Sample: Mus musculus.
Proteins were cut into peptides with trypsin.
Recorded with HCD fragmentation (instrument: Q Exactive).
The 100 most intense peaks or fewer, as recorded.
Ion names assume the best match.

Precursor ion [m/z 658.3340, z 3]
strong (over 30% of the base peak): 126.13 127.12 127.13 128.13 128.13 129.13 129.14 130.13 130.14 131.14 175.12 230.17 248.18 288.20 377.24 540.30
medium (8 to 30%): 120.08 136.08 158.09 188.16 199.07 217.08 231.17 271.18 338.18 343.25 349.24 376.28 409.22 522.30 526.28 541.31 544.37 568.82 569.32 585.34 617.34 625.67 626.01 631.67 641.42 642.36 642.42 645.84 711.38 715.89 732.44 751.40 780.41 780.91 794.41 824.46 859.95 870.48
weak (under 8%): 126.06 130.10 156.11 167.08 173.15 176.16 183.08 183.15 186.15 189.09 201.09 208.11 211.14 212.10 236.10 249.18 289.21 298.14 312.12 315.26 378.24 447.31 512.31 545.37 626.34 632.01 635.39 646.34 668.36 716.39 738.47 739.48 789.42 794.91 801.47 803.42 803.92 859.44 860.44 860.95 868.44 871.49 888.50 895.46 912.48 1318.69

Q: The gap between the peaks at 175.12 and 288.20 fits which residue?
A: The two peaks differ by 113.08; this matches leucine or isoleucine (L/I), residue mass 113.08.

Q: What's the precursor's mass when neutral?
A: 1971.980 Da, from (m/z − 1.00728) × 3.

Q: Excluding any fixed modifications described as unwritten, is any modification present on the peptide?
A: Yes. What should be reported: a TMT 6/10/11-plex tag on the N-terminus and phosphorylation on S9.

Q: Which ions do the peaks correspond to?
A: 175.12 [y1], 288.20 [y2], 585.34 [y5], 642.36 [y6], 377.24 [b1], 540.30 [b2], 751.40 [b4], 895.46 [b6], 526.28 [b7++], 158.09 [y1-NH3], 271.18 [y2-NH3], 711.38 [y7-H3PO4], 824.46 [y8-H3PO4], 668.36 [y13-H3PO4++], 617.34 [b9-H3PO4++], 645.84 [b10-H3PO4++], 794.41 [b13-H3PO4++], 349.24 [a1], 625.67 [precursor-H3PO4+++], 183.08 [AE-H2O internal], 201.09 [AE internal], 212.10 [PN internal], 298.14 [PAE internal], 120.08 [imm. F], 136.08 [imm. Y], 230.17 [whole tag], 126.13 [reporter ion], 127.12 [reporter ion], 127.13 [reporter ion], 128.13 [reporter ion], 128.13 [reporter ion], 129.13 [reporter ion], 129.14 [reporter ion], 130.13 [reporter ion], 130.14 [reporter ion], 131.14 [reporter ion], 231.17 [whole tag isotope], 289.21 [y2 isotope], 378.24 [b1 isotope], 541.31 [b2 isotope], 626.01 [precursor-H3PO4+++ isotope], 626.34 [precursor-H3PO4+++ 2nd isotope], 794.91 [b13-H3PO4++ isotope]

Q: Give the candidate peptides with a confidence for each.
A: (tmt)-FYPNSGRLS(ph)GPAELR
Confidence: near certain, 99%

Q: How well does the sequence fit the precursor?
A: The calculated m/z is 658.3330, so the error is +1.6 ppm.

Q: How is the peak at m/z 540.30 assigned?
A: mz=540.30; ion=b2; description=the first 2 residues (FY), charge 1+